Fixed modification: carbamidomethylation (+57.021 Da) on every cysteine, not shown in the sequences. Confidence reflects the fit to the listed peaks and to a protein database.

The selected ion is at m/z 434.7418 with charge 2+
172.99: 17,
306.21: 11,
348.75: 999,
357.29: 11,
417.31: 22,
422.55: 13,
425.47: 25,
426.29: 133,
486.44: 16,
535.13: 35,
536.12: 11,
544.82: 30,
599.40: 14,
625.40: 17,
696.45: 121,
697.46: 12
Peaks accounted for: y3 +IPK at 357.29 | y6 +PIE at 696.45 | y6(2+) at 348.75 | y6 isotope at 697.46
Best hit: GDPIEIPK
ID confidence: 99%
Competing matches: none close
Modified residues: none
Formula: C39H65N9O13
Monoisotopic mass: 867.4702 Da
Mass error: -1.3 ppm
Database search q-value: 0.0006
Precursor neutral mass: 867.469 Da
Cleavage: one end was not made by the enzyme

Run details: The sample comes from Bacillus subtilis subsp. subtilis str. 168. Sample details: strain: 168 trp+; material: cells (intracellular proteins); extract: Lys-C digest; method: LTQ Orbitrap Elite, CID. The peptide ions were fragmented by CID. Fragment masses are of low resolution, good to about 0.5 m/z.